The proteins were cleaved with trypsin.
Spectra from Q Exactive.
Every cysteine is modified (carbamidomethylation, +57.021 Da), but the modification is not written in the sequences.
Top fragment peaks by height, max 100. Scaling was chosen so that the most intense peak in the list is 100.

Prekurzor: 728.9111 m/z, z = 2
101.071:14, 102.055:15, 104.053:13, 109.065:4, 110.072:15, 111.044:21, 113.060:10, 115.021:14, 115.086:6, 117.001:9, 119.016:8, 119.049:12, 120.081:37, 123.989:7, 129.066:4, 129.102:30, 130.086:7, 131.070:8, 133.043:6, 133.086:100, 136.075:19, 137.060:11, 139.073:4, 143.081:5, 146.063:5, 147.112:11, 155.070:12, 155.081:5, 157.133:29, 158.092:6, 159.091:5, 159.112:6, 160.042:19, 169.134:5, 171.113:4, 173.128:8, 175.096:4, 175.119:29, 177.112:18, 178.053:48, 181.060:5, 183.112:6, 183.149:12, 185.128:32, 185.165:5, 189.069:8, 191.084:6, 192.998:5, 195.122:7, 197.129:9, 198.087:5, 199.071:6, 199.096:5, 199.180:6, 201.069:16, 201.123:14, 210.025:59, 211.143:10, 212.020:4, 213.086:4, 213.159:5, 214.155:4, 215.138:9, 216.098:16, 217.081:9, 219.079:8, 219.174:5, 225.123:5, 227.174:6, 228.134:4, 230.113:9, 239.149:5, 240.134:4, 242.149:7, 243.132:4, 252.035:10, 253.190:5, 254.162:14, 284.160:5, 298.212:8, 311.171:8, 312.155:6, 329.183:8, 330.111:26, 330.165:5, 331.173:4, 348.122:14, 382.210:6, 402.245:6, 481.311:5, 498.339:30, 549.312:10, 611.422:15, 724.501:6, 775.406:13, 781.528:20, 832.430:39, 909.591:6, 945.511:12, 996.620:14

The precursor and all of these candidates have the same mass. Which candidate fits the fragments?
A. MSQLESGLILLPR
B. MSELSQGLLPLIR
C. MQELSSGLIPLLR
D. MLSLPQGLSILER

Candidate B: MSELSQGLLPLIR. Matched b and y fragment ions: 6 for A, 9 for B, 5 for C and 1 for D.

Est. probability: 99%
Ion assignments:
  101.071 Imm-Q
  102.055 Imm-E
  104.053 Imm-M
  158.092 y1-NH3
  175.119 y1
  191.084 a2
  201.069 b2-H2O
  219.079 b2
  330.111 b3-H2O
  348.122 b3
  481.311 y4-NH3
  498.339 y4
  611.422 y5
  724.501 y6
  781.528 y7
  909.591 y8
  996.620 y9
Probably mixed in: ALLSQLGPEFGLGR (2+, m/z 729.41): b2 185.128, b3 298.212, y4 402.245, y5 549.312, y7 775.406, y8 832.430, y9 945.511